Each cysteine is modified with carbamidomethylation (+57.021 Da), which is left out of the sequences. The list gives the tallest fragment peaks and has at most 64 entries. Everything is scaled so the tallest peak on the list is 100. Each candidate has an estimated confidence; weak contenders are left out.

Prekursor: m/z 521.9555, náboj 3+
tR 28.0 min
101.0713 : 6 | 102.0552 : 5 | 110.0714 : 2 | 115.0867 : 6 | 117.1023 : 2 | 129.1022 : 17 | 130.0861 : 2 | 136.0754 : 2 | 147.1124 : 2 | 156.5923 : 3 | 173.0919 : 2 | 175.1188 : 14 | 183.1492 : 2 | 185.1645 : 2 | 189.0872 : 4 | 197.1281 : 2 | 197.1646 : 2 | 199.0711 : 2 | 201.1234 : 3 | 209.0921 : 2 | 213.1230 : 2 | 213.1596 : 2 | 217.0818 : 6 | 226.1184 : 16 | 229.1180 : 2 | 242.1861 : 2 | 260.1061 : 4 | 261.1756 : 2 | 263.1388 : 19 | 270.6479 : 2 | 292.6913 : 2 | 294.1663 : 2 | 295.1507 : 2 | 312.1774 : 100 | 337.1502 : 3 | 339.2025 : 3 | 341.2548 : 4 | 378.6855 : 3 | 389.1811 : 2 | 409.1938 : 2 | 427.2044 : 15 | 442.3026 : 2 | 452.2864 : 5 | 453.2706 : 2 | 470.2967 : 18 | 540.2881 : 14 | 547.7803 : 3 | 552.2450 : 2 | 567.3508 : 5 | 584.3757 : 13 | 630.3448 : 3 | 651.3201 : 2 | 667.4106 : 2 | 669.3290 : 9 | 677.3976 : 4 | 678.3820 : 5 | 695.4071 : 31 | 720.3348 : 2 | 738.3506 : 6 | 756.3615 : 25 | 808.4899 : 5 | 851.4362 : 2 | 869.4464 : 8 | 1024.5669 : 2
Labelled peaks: 175.12 y1; 312.18 y2; 156.59 y2++; 427.20 y3; 540.29 y4; 270.65 y4++; 669.33 y5; 756.36 y6; 378.69 y6++; 869.45 y7; 547.78 y9++; 242.19 b2; 341.25 b3; 470.30 b4; 567.35 b5; 695.41 b6; 808.49 b7; 1024.57 b9; 294.17 y2-H2O; 295.15 y2-NH3; 409.19 y3-H2O; 651.32 y5-H2O; 738.35 y6-H2O; 851.44 y7-H2O; 452.29 b4-H2O; 453.27 b4-NH3; 677.40 b6-H2O; 678.38 b6-NH3; 339.20 b6-H2O++; 442.30 a4; 667.41 a6; 185.16 int. LV-CO; 189.09 int. SE-CO; 199.07 int. SE-H2O; 201.12 int. IS; 213.16 int. LV; 217.08 int. SE; 226.12 int. PQ; 229.12 int. VE; 101.07 immonium Q; 102.06 immonium E; 110.07 immonium H
Best match: KLVEPQISELN(deam)HR [almost certain]
PTMs: deamidation on N11
Calculated mass: 1562.8417 Da
Precursor error: +1.9 ppm
Intensity explained: 78%
Bonds covered: 11 of 12
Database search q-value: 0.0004
Protein: Dystrophin (DMD, P11532)
Residues: 1751-1763
Taxon: Homo sapiens
Order not shown by the fragments: K1-L2

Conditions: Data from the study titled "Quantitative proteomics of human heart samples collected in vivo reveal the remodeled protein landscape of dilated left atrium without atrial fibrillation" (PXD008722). Species of origin: Homo sapiens. Experimental condition: material: right atrium biopsy; clinical group: mitral valve regurgitation; fraction: 1. The proteins had been digested by trypsin. Mass spectrometer: Q Exactive. Fragmentation method: HCD.